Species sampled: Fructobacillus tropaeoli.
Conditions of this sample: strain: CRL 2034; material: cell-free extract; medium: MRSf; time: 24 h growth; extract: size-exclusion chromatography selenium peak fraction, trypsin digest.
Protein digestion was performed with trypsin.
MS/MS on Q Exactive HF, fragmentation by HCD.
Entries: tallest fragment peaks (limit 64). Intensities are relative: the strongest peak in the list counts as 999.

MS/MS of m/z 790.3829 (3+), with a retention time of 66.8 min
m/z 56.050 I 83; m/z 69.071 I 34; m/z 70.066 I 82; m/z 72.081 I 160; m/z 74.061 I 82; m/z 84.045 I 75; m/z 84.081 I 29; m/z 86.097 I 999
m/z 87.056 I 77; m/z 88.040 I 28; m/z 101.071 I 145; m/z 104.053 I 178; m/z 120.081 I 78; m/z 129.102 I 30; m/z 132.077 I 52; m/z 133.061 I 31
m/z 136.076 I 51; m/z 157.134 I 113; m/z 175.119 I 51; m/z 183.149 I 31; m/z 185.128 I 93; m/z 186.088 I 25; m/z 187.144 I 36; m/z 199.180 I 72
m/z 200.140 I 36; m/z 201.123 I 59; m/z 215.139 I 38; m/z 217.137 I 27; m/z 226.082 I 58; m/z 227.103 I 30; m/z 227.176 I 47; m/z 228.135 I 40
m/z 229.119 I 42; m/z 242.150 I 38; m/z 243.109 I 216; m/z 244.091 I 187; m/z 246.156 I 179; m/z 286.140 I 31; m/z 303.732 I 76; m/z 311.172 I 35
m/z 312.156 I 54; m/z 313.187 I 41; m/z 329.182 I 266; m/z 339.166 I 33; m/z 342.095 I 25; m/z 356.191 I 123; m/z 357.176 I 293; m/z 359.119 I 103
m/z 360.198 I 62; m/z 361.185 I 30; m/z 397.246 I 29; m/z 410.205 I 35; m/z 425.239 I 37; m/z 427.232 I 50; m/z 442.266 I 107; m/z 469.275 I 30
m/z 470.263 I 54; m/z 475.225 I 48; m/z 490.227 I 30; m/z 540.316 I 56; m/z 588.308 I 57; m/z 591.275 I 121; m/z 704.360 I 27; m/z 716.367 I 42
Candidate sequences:
- AIQNITSFDNTMIDTITEDAR - 99%
Modified residues: none; Elemental formula: C99H161N27O38S; Theoretical neutral mass: 2368.1217 Da; Bond coverage: 10 of 20; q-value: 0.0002; From protein: Universal stress protein UspA (FTRO_0040140, A0A3F3HEM5); Residues: 47-67; Protein's organism: Fructobacillus tropaeoli; Measured neutral mass: 2368.127 Da
Fragment ions:
* 74.06 = Imm-T
* 84.05 = Imm-E-H2O
* 86.10 = Imm-L/I
* 87.06 = Imm-N
* 88.04 = Imm-D
* 101.07 = Imm-Q
* 104.05 = Imm-M
* 120.08 = Imm-F
* 157.13 = a2
* 175.12 = y1
* 185.13 = b2
* 246.16 = y2
* 311.17 = NIT-H2O internal
* 313.19 = b3
* 329.18 = NIT internal
* 361.19 = y3
* 410.21 = b4-NH3
* 427.23 = b4
* 490.23 = y4
* 540.32 = b5
* 591.28 = y5
* 704.36 = y6
Apparently also in the isolation window: NQILNLTTDNANILLQIDNAR, 3+, precursor 789.76. Ions: b2 243.11, y3 360.20, b4 469.28, y4 475.23, y5 588.31, y6 716.37